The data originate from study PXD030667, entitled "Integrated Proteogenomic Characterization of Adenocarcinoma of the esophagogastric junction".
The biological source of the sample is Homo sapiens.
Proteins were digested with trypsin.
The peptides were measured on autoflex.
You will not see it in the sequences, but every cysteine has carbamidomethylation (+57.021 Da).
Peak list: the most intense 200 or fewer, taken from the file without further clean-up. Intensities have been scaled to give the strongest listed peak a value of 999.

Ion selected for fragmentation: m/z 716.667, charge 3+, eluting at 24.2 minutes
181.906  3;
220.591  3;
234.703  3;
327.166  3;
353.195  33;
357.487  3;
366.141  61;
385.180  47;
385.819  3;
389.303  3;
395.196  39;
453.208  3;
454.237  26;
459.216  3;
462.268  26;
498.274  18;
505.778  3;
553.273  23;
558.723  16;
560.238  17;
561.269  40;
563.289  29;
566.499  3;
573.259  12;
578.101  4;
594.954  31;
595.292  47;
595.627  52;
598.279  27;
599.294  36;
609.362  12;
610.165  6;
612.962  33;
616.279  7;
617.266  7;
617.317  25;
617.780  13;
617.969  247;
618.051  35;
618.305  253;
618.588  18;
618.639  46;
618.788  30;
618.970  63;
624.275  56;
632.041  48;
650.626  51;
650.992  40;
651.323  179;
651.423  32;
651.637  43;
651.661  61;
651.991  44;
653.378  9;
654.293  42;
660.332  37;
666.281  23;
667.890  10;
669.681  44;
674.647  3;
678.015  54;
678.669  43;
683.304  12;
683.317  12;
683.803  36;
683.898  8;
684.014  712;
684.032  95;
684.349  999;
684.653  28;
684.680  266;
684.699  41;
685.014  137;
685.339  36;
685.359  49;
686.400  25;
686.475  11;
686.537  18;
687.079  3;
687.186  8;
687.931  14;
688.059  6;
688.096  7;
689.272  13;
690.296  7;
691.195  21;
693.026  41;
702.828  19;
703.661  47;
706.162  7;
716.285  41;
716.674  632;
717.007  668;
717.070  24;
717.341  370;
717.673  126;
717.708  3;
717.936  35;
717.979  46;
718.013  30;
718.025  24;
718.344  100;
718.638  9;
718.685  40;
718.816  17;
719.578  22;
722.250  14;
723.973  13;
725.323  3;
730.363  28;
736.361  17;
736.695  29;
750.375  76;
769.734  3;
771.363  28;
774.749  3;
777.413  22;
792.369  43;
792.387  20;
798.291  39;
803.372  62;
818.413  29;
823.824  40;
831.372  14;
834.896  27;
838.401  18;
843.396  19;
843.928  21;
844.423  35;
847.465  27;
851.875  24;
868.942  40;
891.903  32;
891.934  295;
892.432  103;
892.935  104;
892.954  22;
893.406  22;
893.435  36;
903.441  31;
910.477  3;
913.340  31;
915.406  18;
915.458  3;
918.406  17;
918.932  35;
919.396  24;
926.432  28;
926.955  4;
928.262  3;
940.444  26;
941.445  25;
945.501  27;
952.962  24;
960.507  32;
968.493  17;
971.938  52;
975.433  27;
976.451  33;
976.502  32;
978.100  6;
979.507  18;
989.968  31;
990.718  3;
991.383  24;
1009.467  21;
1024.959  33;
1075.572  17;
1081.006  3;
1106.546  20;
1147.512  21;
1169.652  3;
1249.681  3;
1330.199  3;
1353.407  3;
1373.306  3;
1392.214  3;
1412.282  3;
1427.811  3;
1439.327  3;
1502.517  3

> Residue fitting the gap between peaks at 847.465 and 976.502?
Difference 129.037, in line with glutamate (E) (residue mass 129.043).

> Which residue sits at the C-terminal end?
That is lysine (K).

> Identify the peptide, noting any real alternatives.
VVS[Phospho]PPEPEKEEAAKEEATK
Conf.: firm, 99%
Alternatives: none in contention

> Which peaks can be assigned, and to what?
y_6^2 353.195, y_8 847.465, y_9 976.502, y_10^2 553.273, y_11^2 617.317, y_13^2 730.363, y_15^2 843.396, y_16^2 891.934, y_17^2 975.433, y_17^3 650.626, y_18^2 1024.959, b_3 366.141, b_5 560.238, b_16^2 915.406, y_15-NH3^2 834.896, y_17-H3PO4^2 926.432, b_5-H3PO4 462.268, b_9-H3PO4 945.501, precursor-H3PO4^3 684.014, precursor^3 716.674, precursor-H3PO4^3 13C 684.349, precursor-H3PO4^3 13C2 684.680, precursor-H3PO4^3 13C3 685.014, precursor^3 13C 717.007, precursor^3 13C2 717.341, precursor^3 13C3 717.673, y_16^2 13C 892.432, y_16^2 13C2 892.935, y_16^2 13C3 893.435